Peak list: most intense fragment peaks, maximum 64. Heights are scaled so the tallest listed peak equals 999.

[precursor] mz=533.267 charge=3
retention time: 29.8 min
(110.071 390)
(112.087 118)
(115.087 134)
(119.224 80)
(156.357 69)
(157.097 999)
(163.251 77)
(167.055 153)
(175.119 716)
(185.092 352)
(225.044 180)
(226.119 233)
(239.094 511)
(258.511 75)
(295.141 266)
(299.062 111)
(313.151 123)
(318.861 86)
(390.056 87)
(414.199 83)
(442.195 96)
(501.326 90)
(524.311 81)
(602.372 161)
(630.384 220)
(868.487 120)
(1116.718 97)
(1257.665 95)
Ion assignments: 110.071 is imm(H) | 112.087 is imm(R-NH3) | 157.097 is a(2) | 175.119 is y(1) | 185.092 is b(2) | 226.119 is int PQ | 295.141 is b(3)-H2O | 313.151 is b(3) | 414.199 is a(4) | 442.195 is b(4) | 501.326 is y(4) | 602.372 is y(5)
Sequence: SPQEHC[Carbamidomethyl]ASVTAVRR (0.90)
Mods: carbamidomethylation on C6; Intensity explained: 63%; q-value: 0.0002; Species: Leishmania tarentolae; Order taken from the database: S1-P2, H5-V9, A11-R13

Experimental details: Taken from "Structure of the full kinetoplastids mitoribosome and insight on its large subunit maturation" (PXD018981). The study covers Leishmania tarentolae and Trypanosoma cruzi cruzi. The sample was digested using trypsin. The peptide ions were fragmented by HCD; the mass spectrometer was Q Exactive.